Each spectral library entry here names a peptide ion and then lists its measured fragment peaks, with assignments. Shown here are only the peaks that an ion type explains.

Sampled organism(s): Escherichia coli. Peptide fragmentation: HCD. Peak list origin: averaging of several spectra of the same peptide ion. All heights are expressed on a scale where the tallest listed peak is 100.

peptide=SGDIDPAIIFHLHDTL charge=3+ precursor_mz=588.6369
145.061	58	b2
215.139	31	y2-H2O
260.088	100	b3
282.182	27	int PAI
284.125	63	int DPA
326.173	12	int IDP
467.223	15	y4-H2O
485.236	26	y4
638.857	21	y11++
639.362	23	y11++ M+1
735.377	14	y6
882.450	32	b9
995.530	37	y8
1108.615	15	y9
1179.661	12	y10
Confidence: 99%